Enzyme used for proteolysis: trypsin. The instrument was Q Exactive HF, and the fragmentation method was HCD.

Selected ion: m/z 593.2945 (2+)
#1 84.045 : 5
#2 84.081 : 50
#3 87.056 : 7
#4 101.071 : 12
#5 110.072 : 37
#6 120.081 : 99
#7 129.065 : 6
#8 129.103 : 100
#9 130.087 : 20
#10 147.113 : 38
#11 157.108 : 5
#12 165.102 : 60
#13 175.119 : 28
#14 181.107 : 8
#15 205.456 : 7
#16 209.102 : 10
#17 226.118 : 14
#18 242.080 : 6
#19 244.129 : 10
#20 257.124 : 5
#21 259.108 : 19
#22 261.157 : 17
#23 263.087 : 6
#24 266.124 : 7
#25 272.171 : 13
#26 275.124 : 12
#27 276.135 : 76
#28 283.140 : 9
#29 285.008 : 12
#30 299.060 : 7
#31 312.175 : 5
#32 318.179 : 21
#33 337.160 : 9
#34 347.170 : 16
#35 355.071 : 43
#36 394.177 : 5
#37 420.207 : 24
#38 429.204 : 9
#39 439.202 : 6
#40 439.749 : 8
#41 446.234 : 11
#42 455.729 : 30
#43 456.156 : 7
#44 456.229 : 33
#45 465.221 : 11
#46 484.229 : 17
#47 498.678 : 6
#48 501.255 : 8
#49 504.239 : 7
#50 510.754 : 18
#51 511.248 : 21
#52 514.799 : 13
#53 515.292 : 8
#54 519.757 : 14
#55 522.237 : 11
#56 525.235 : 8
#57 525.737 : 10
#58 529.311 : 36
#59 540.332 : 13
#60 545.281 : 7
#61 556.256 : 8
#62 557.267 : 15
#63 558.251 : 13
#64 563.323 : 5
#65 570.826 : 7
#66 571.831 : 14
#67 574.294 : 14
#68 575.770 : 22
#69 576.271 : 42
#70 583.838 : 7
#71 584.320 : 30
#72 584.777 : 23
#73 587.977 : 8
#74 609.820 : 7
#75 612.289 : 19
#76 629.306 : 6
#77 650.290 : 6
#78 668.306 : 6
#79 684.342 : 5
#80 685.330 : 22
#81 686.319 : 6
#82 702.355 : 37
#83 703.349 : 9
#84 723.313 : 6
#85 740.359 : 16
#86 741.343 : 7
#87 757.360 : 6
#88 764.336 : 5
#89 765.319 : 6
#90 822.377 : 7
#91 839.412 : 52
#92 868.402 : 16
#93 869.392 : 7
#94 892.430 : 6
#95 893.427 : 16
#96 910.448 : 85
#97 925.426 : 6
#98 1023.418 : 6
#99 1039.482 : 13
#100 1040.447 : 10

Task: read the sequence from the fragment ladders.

From precursor m/z 593.2945 and charge 2+, the neutral mass comes to 1184.574 Da.

y ions read from the C-terminal end; the starting point is water plus a proton (19.018):
y1 147.113: +128.095 = K
y2 261.157: +114.044 = N
y3 318.179: +57.022 = G
y4 446.234: +128.055 = Q
y5 574.294: +128.060 = Q
y6 702.355: +128.061 = Q
y7 839.412: +137.057 = H
y8 910.448: +71.036 = A
Delta mass, final y ion to intact peptide (MH+): 275.13 = a gap that fits F + Q, or K + M(+15.99) (order open)

b ions: N-terminus first, starting mass one proton (1.007):
b2 276.135: +275.128 = a gap that fits F + Q, or K + M(+15.99) (order open)
b3 347.170: +71.035 = A
b4 484.229: +137.059 = H
b5 612.289: +128.060 = Q
b6 740.359: +128.070 = Q
b7 868.402: +128.043 = Q
b8 925.426: +57.024 = G
b9 1039.482: +114.056 = N
Mass difference, last b ion to MH+ minus H2O: 128.09 = K

These singly charged ions give only part of the sequence: <275.128>AHQQQGNK.

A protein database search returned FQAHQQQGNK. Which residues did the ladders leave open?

- FQ: calculated 275.127, observed 275.128
Peptide mass: 1184.569 Da (calculated).

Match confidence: confident
Fragment annotation: imm Q-NH3 84.045 | imm K-NH3 84.081 | imm N 87.056 | imm Q 101.071 | imm H 110.072 | imm F 120.081 | y_1-H2O 129.103 | y_1-NH3 130.087 | y_1 147.113 | int. AH-CO 181.107 | int. AH 209.102 | y_2-NH3 244.129 | int. QQ 257.124 | b_2-NH3 259.108 | y_2 261.157 | int. HQ 266.124 | b_2 276.135 | y_3 318.179 | int. QAH 337.160 | b_3 347.170 | y_7²⁺ 420.207 | y_4-NH3 429.204 | y_4 446.234 | y_8²⁺ 455.729 | y_8²⁺+i 456.229 | int. QAHQ 465.221 | b_4 484.229 | y_9-NH3²⁺ 511.248 | y_9²⁺ 519.757 | y_5-NH3 557.267 | y_5 574.294 | parent-NH3²⁺ 584.777 | b_5 612.289 | y_6-NH3 685.330 | y_6 702.355 | b_6-NH3 723.313 | b_6 740.359 | y_7-NH3 822.377 | y_7 839.412 | b_7 868.402 | y_8-NH3 893.427 | y_8 910.448 | b_8 925.426 | b_9 1039.482